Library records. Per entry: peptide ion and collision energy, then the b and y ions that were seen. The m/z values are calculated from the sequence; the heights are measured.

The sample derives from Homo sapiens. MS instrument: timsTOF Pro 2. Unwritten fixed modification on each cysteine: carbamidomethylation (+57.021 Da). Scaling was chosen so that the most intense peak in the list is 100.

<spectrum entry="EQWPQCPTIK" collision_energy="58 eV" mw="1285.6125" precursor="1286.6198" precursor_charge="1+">
<ms2>
<p mass_to_charge="444.188" height="41" ann="b3"/>
<p mass_to_charge="458.297" height="100" ann="y4"/>
<p mass_to_charge="618.328" height="17" ann="y5"/>
<p mass_to_charge="669.299" height="16" ann="b5"/>
<p mass_to_charge="746.387" height="75" ann="y6"/>
<p mass_to_charge="829.330" height="70" ann="b6"/>
<p mass_to_charge="843.439" height="17" ann="y7"/>
<p mass_to_charge="1027.430" height="16" ann="b8"/>
<p mass_to_charge="1029.519" height="77" ann="y8"/>
<p mass_to_charge="1140.514" height="34" ann="b9"/>
<p mass_to_charge="1157.577" height="17" ann="y9"/>
</ms2>
</spectrum>

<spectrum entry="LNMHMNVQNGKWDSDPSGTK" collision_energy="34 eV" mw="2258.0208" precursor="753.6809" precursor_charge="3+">
<ms2>
<p mass_to_charge="359.175" height="34" ann="b3"/>
<p mass_to_charge="420.696" height="26" ann="b7^2"/>
<p mass_to_charge="489.267" height="51" ann="y5"/>
<p mass_to_charge="496.234" height="23" ann="b4"/>
<p mass_to_charge="589.278" height="37" ann="y11^2"/>
<p mass_to_charge="627.274" height="8" ann="b5"/>
<p mass_to_charge="646.299" height="100" ann="y12^2"/>
<p mass_to_charge="691.326" height="48" ann="y7"/>
<p mass_to_charge="741.317" height="7" ann="b6"/>
<p mass_to_charge="806.353" height="34" ann="y8"/>
<p mass_to_charge="882.404" height="15" ann="y16^2"/>
<p mass_to_charge="885.888" height="27" ann="b15^2"/>
<p mass_to_charge="950.934" height="38" ann="y17^2"/>
<p mass_to_charge="968.444" height="41" ann="b8"/>
<p mass_to_charge="992.432" height="9" ann="y9"/>
<p mass_to_charge="1006.441" height="38" ann="b18^2"/>
<p mass_to_charge="1120.527" height="8" ann="y10"/>
<p mass_to_charge="1139.508" height="8" ann="b10"/>
<p mass_to_charge="1177.548" height="7" ann="y11"/>
<p mass_to_charge="1291.591" height="17" ann="y12"/>
</ms2>
</spectrum>

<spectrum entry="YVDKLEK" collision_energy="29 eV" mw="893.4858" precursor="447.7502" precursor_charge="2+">
<ms2>
<p mass_to_charge="263.139" height="100" ann="b2"/>
<p mass_to_charge="276.155" height="43" ann="y2"/>
<p mass_to_charge="389.239" height="75" ann="y3"/>
<p mass_to_charge="517.334" height="75" ann="y4"/>
<p mass_to_charge="632.361" height="42" ann="y5"/>
<p mass_to_charge="731.430" height="57" ann="y6"/>
</ms2>
</spectrum>

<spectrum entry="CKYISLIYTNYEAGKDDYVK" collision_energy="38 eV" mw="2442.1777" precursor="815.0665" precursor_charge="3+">
<ms2>
<p mass_to_charge="289.133" height="43" ann="b2"/>
<p mass_to_charge="320.153" height="83" ann="y5^2"/>
<p mass_to_charge="383.202" height="38" ann="b6^2"/>
<p mass_to_charge="409.245" height="37" ann="y3"/>
<p mass_to_charge="412.711" height="35" ann="y7^2"/>
<p mass_to_charge="448.230" height="53" ann="y8^2"/>
<p mass_to_charge="452.196" height="75" ann="b3"/>
<p mass_to_charge="512.751" height="100" ann="y9^2"/>
<p mass_to_charge="521.276" height="44" ann="b8^2"/>
<p mass_to_charge="524.271" height="54" ann="y4"/>
<p mass_to_charge="565.280" height="26" ann="b4"/>
<p mass_to_charge="571.799" height="57" ann="b9^2"/>
<p mass_to_charge="594.283" height="26" ann="y10^2"/>
<p mass_to_charge="628.821" height="76" ann="b10^2"/>
<p mass_to_charge="639.298" height="47" ann="y5"/>
<p mass_to_charge="651.304" height="23" ann="y11^2"/>
<p mass_to_charge="652.312" height="12" ann="b5"/>
<p mass_to_charge="701.828" height="64" ann="y12^2"/>
<p mass_to_charge="765.396" height="22" ann="b6"/>
<p mass_to_charge="767.393" height="19" ann="y6"/>
<p mass_to_charge="783.360" height="78" ann="y13^2"/>
<p mass_to_charge="810.392" height="33" ann="b13^2"/>
<p mass_to_charge="824.415" height="41" ann="y7"/>
<p mass_to_charge="839.902" height="10" ann="y14^2"/>
<p mass_to_charge="878.480" height="52" ann="b7"/>
<p mass_to_charge="895.452" height="55" ann="y8"/>
<p mass_to_charge="896.444" height="48" ann="y15^2"/>
<p mass_to_charge="939.960" height="37" ann="y16^2"/>
<p mass_to_charge="996.502" height="17" ann="y17^2"/>
<p mass_to_charge="1017.977" height="8" ann="b17^2"/>
<p mass_to_charge="1024.495" height="42" ann="y9"/>
<p mass_to_charge="1041.544" height="21" ann="b8"/>
<p mass_to_charge="1078.033" height="46" ann="y18^2"/>
<p mass_to_charge="1099.509" height="10" ann="b18^2"/>
<p mass_to_charge="1142.591" height="18" ann="b9"/>
<p mass_to_charge="1149.043" height="34" ann="b19^2"/>
<p mass_to_charge="1187.558" height="45" ann="y10"/>
<p mass_to_charge="1256.634" height="10" ann="b10"/>
<p mass_to_charge="1301.601" height="42" ann="y11"/>
<p mass_to_charge="1402.649" height="10" ann="y12"/>
<p mass_to_charge="1565.712" height="10" ann="y13"/>
<p mass_to_charge="1678.796" height="18" ann="y14"/>
</ms2>
</spectrum>

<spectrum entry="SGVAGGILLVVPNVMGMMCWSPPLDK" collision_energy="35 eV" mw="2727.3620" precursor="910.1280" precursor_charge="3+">
<ms2>
<p mass_to_charge="262.140" height="14" ann="y2"/>
<p mass_to_charge="315.166" height="16" ann="b4"/>
<p mass_to_charge="372.188" height="22" ann="b5"/>
<p mass_to_charge="429.209" height="9" ann="b6"/>
<p mass_to_charge="472.277" height="28" ann="y4"/>
<p mass_to_charge="542.293" height="19" ann="b7"/>
<p mass_to_charge="567.260" height="34" ann="y9^2"/>
<p mass_to_charge="569.329" height="100" ann="y5"/>
<p mass_to_charge="655.377" height="22" ann="b8"/>
<p mass_to_charge="656.361" height="33" ann="y6"/>
<p mass_to_charge="661.291" height="24" ann="y11^2"/>
<p mass_to_charge="726.811" height="39" ann="y12^2"/>
<p mass_to_charge="768.461" height="14" ann="b9"/>
<p mass_to_charge="842.441" height="20" ann="y7"/>
<p mass_to_charge="867.530" height="7" ann="b10"/>
<p mass_to_charge="881.893" height="30" ann="y15^2"/>
<p mass_to_charge="931.427" height="34" ann="y16^2"/>
<p mass_to_charge="966.598" height="56" ann="b11"/>
<p mass_to_charge="980.961" height="28" ann="y17^2"/>
<p mass_to_charge="1002.471" height="68" ann="y8"/>
<p mass_to_charge="1133.512" height="26" ann="y9"/>
<p mass_to_charge="1177.694" height="15" ann="b13"/>
<p mass_to_charge="1179.098" height="9" ann="y21^2"/>
<p mass_to_charge="1264.552" height="30" ann="y10"/>
<p mass_to_charge="1276.762" height="10" ann="b14"/>
<p mass_to_charge="1321.574" height="20" ann="y11"/>
<p mass_to_charge="1464.824" height="9" ann="b16"/>
</ms2>
</spectrum>

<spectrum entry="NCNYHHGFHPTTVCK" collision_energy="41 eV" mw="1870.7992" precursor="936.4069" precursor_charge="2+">
<ms2>
<p mass_to_charge="307.143" height="30" ann="y2"/>
<p mass_to_charge="389.124" height="45" ann="b3"/>
<p mass_to_charge="406.212" height="45" ann="y3"/>
<p mass_to_charge="507.260" height="52" ann="y4"/>
<p mass_to_charge="608.307" height="11" ann="y5"/>
<p mass_to_charge="689.246" height="24" ann="b5"/>
<p mass_to_charge="705.360" height="100" ann="y6"/>
<p mass_to_charge="826.305" height="23" ann="b6"/>
<p mass_to_charge="842.419" height="11" ann="y7"/>
<p mass_to_charge="1030.395" height="58" ann="b8"/>
<p mass_to_charge="1046.509" height="80" ann="y9"/>
<p mass_to_charge="1167.454" height="39" ann="b9"/>
<p mass_to_charge="1183.568" height="10" ann="y10"/>
<p mass_to_charge="1320.627" height="55" ann="y11"/>
<p mass_to_charge="1365.554" height="12" ann="b11"/>
<p mass_to_charge="1483.690" height="40" ann="y12"/>
</ms2>
</spectrum>

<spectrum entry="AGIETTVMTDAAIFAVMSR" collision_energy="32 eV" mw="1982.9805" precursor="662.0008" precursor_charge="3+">
<ms2>
<p mass_to_charge="393.191" height="48" ann="y3"/>
<p mass_to_charge="412.228" height="59" ann="y7^2"/>
<p mass_to_charge="492.260" height="27" ann="y4"/>
<p mass_to_charge="563.297" height="100" ann="y5"/>
<p mass_to_charge="710.365" height="47" ann="y6"/>
<p mass_to_charge="803.397" height="14" ann="b8"/>
<p mass_to_charge="823.449" height="60" ann="y7"/>
<p mass_to_charge="894.487" height="16" ann="y8"/>
<p mass_to_charge="1161.546" height="24" ann="b12"/>
</ms2>
</spectrum>

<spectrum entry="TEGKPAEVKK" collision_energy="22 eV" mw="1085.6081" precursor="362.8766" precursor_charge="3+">
<ms2>
<p mass_to_charge="275.208" height="100" ann="y2"/>
<p mass_to_charge="493.287" height="94" ann="y9^2"/>
<p mass_to_charge="503.319" height="73" ann="y4"/>
<p mass_to_charge="574.356" height="79" ann="y5"/>
<p mass_to_charge="671.409" height="16" ann="y6"/>
</ms2>
</spectrum>

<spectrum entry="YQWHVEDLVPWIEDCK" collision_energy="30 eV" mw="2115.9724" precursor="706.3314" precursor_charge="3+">
<ms2>
<p mass_to_charge="292.129" height="22" ann="b2"/>
<p mass_to_charge="307.143" height="22" ann="y2"/>
<p mass_to_charge="422.170" height="20" ann="y3"/>
<p mass_to_charge="474.218" height="100" ann="y7^2"/>
<p mass_to_charge="479.706" height="18" ann="b7^2"/>
<p mass_to_charge="523.752" height="25" ann="y8^2"/>
<p mass_to_charge="536.248" height="26" ann="b8^2"/>
<p mass_to_charge="551.213" height="28" ann="y4"/>
<p mass_to_charge="585.783" height="18" ann="b9^2"/>
<p mass_to_charge="615.267" height="11" ann="b4"/>
<p mass_to_charge="634.309" height="23" ann="b10^2"/>
<p mass_to_charge="664.297" height="39" ann="y5"/>
<p mass_to_charge="714.336" height="35" ann="b5"/>
<p mass_to_charge="843.378" height="21" ann="b6"/>
<p mass_to_charge="850.376" height="27" ann="y6"/>
<p mass_to_charge="913.433" height="11" ann="y14^2"/>
<p mass_to_charge="947.429" height="43" ann="y7"/>
<p mass_to_charge="958.405" height="23" ann="b7"/>
<p mass_to_charge="1046.498" height="5" ann="y8"/>
<p mass_to_charge="1071.489" height="32" ann="b8"/>
<p mass_to_charge="1170.558" height="31" ann="b9"/>
<p mass_to_charge="1453.690" height="10" ann="b11"/>
</ms2>
</spectrum>

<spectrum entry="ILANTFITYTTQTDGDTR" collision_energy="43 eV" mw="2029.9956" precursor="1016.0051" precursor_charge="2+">
<ms2>
<p mass_to_charge="276.167" height="60" ann="y2"/>
<p mass_to_charge="298.213" height="52" ann="b3"/>
<p mass_to_charge="412.255" height="17" ann="b4"/>
<p mass_to_charge="448.215" height="21" ann="y4"/>
<p mass_to_charge="513.303" height="18" ann="b5"/>
<p mass_to_charge="563.242" height="100" ann="y5"/>
<p mass_to_charge="660.372" height="21" ann="b6"/>
<p mass_to_charge="664.290" height="34" ann="y6"/>
<p mass_to_charge="773.456" height="30" ann="b7"/>
<p mass_to_charge="893.396" height="17" ann="y8"/>
<p mass_to_charge="994.444" height="9" ann="y9"/>
<p mass_to_charge="1037.567" height="19" ann="b9"/>
<p mass_to_charge="1138.614" height="27" ann="b10"/>
<p mass_to_charge="1157.507" height="18" ann="y10"/>
<p mass_to_charge="1258.555" height="35" ann="y11"/>
<p mass_to_charge="1367.721" height="8" ann="b12"/>
<p mass_to_charge="1371.639" height="9" ann="y12"/>
<p mass_to_charge="1518.707" height="41" ann="y13"/>
</ms2>
</spectrum>